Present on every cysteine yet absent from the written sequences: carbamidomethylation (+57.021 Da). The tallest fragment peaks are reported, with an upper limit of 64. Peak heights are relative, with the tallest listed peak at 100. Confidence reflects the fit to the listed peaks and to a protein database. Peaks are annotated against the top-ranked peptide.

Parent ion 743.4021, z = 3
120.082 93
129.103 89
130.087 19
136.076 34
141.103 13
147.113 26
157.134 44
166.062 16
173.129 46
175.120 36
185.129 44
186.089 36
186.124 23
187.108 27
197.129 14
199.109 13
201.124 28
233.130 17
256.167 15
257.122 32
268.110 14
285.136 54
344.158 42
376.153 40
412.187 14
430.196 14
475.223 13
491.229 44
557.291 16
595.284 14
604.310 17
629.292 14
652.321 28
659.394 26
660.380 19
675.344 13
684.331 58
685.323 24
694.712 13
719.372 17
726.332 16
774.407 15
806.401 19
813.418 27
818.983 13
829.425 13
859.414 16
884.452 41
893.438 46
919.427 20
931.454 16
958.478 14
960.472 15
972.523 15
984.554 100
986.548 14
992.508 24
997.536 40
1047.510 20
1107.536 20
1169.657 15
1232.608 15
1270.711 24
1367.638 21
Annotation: {"imm F": 120.082, "imm Y": 136.076, "y1": 175.120, "b2": 285.136, "y7": 659.394, "b14-NH3^2+": 719.372, "y8": 774.407, "y17^2+": 818.983, "b8": 859.414, "b9": 958.478, "y20^2+": 972.523, "y10": 984.554, "y12": 1169.657, "y13": 1270.711}
Best hit: FHGYSPAVVTGKPIDLGGSLGR - high
Monoisotopic mass: 2227.1750 Da
Precursor mass error: +4.3 ppm
Matched intensity: 27%
Observed mass: 2227.184 Da

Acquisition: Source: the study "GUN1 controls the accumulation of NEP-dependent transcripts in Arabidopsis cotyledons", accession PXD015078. Sample origin: Arabidopsis thaliana. Experimental condition: strain: Col-0; genotype: wild type; material: seedlings (cotyledons); treatment: lincomycin; time: 6 days after sowing; extract: soluble protein fraction. Proteins were subjected to digestion with trypsin. Analysis was carried out on Q Exactive.